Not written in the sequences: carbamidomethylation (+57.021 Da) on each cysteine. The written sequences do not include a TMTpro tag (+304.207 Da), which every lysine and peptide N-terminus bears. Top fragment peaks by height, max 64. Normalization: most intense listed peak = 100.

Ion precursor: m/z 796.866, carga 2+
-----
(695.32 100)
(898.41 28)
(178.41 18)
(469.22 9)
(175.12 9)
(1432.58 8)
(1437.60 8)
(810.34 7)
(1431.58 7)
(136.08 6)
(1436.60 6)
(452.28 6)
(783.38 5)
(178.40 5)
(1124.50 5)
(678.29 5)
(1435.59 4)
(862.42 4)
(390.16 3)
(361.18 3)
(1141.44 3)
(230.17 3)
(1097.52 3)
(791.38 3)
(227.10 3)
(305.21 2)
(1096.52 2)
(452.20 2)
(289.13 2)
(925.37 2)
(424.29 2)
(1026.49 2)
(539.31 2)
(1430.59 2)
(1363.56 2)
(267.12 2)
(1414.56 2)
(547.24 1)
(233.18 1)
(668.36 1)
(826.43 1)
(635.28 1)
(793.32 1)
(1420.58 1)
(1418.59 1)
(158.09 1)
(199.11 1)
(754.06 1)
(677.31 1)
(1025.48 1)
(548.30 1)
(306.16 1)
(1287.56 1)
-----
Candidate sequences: {"FSEDDPEYMR": "confident"}
Elemental formula: C63[13C]7H102N14[15N]2O24S | Theoretical neutral mass: 1591.7149 Da | Backbone bonds with an ion: 8 of 9 | Protein: Beta-adducin (ADD2, P35612) | Order not fixed by the main ion series: P6-E7
Assignments: imm(Y) (136.08), y1-NH3 (158.09), y1 (175.12), int. PE-CO (199.11), int. PE (227.10), y2-NH3 (289.13), cleaved tag (305.21), y2 (306.16), int. PEY (390.16), a1 (424.29), y3-NH3 (452.20), b1 (452.28), y3 (469.22), b2 (539.31), b3 (668.36), y5-H2O (677.31), y5-NH3 (678.29), y5 (695.32), b4 (783.38), y6-NH3 (793.32), y6 (810.34), b5 (898.41), y7 (925.37), b7 (1124.50), y9 (1141.44), b8 (1287.56)

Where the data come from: Origin (species): Homo sapiens. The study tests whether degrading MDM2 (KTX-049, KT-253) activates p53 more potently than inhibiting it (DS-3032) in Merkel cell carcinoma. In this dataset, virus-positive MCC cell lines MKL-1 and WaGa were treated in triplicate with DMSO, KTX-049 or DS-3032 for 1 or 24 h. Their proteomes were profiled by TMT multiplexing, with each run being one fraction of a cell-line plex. Enzyme used for proteolysis: trypsin. The peptide ions were fragmented by HCD; the mass spectrometer was Orbitrap Fusion Lumos.